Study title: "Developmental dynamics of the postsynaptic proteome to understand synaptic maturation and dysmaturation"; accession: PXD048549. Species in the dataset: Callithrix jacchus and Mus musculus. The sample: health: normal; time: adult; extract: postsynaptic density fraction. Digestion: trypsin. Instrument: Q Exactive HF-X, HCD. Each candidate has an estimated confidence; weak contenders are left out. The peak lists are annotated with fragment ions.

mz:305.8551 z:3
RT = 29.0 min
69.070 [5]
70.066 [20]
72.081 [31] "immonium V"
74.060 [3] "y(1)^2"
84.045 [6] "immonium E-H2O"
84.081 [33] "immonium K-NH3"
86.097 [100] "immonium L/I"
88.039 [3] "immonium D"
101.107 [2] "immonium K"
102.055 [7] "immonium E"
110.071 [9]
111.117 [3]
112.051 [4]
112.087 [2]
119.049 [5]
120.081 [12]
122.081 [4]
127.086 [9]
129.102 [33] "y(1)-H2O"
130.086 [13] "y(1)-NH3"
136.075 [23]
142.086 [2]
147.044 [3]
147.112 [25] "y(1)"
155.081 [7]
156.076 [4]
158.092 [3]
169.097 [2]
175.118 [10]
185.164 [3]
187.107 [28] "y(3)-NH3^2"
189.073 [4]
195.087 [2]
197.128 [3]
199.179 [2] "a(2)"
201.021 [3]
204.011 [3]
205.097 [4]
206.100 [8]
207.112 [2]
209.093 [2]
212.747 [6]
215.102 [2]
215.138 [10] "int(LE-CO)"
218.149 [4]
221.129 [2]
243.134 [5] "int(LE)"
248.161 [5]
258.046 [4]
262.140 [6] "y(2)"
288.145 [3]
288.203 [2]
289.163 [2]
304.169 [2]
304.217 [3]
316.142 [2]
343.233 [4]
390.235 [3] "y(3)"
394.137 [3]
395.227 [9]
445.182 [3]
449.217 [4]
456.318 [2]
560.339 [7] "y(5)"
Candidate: ILEAVKDK
ID confidence: high, 85%
Other contenders: other (very low, 15%)
Modified residues: none
Formula: C41H74N10O13
Theoretical neutral mass: 914.5437 Da
Intensity explained: 59%
Bond coverage: 4 of 7
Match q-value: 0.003
Observed mass: 914.543 Da